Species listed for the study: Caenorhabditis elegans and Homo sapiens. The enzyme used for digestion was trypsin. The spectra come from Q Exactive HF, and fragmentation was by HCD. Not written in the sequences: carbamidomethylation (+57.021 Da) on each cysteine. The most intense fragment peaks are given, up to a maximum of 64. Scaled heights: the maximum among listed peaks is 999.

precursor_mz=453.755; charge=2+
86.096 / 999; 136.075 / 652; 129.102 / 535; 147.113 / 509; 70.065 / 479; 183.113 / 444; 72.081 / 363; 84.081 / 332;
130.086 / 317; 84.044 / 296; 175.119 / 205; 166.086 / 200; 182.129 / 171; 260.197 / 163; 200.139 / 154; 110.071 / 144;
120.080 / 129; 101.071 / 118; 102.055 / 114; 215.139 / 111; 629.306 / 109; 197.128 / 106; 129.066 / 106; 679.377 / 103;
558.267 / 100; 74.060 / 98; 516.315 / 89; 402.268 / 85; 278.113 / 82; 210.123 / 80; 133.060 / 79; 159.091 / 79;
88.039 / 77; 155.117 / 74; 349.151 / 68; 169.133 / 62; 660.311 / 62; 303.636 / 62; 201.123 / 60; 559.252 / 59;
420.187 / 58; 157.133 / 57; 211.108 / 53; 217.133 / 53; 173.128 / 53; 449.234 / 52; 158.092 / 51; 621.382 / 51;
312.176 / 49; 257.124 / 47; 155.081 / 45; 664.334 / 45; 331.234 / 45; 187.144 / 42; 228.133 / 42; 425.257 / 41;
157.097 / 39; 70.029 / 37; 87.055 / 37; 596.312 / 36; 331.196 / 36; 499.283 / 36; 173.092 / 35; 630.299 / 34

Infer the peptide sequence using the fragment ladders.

The precursor m/z of 453.755 at charge 2+ translates to a neutral mass of 905.495 Da.

From a start of water plus a proton (19.018), the y ions read from the C-terminal end:
y1 147.113: +128.095 = K
y2 260.197: +113.084 = L/I
y3 331.234: +71.037 = A
y4 402.268: +71.034 = A
y5 516.315: +114.047 = N
y6 679.377: +163.062 = Y
Last y -> MH+ (whole peptide): 227.13 = maybe A + R, or L/I + N, or Q + V; order not shown

The steps fix <gap 227.13>YNAALK, where a mass stands for residues that they leave open. Each L may be isoleucine.

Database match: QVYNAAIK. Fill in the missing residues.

Gap 227.13 -> QV (227.127)
Total: 905.497 Da calculated, 905.495 Da from the precursor.

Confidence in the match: 0.99
Fragment annotation:
y1 +K: 147.11
y2 +I: 260.20
y3 +A: 331.23
y4 +A: 402.27
y5 +N: 516.32
y6 +Y: 679.38
b2 +QV: 228.13
y1-18: 129.10
y1-17: 130.09
y5-17: 499.28
b2-18: 210.12
b2-17: 211.11
b5-18: 558.27
b5-17: 559.25
b6-18: 629.31
a1: 101.07
a2: 200.14
NAA internal: 257.12
YN internal: 278.11
YNA internal: 349.15
YNAA internal: 420.19
immonium V: 72.08
immonium Q-17: 84.04
immonium K-17: 84.08
immonium L/I: 86.10
immonium N: 87.06
immonium Y: 136.08